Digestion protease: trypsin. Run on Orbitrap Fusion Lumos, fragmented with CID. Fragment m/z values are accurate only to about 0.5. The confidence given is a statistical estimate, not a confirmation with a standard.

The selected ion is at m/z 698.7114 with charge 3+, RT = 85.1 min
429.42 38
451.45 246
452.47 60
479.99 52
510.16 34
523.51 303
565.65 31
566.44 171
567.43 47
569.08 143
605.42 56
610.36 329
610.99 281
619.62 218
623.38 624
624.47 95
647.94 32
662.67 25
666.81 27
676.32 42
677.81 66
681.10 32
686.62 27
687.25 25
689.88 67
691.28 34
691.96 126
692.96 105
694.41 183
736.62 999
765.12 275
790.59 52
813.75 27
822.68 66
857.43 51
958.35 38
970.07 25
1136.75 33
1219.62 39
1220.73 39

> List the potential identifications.
#1 [TMTpro]-FAPGLSC[Carbamidomethyl]VTYAGDK[TMTpro] (near certain, 99%)

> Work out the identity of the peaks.
- y1, 451.45
- y2, 566.44
- y3, 623.38
- y4, 694.41
- y5, 857.43
- y5^2+, 429.42
- y6^2+, 479.99
- b2, 523.51
- b5, 790.59
- b8, 1136.75
- b8^2+, 569.08
- b9^2+, 619.62
- b11^2+, 736.62
- b12^2+, 765.12
- y3-H2O, 605.42
- b9-H2O^2+, 610.36
- b10-H2O^2+, 691.96
- y2 13C, 567.43
- y3 13C, 624.47

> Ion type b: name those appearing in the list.
b2, b5, b8, b9, b11 and b12.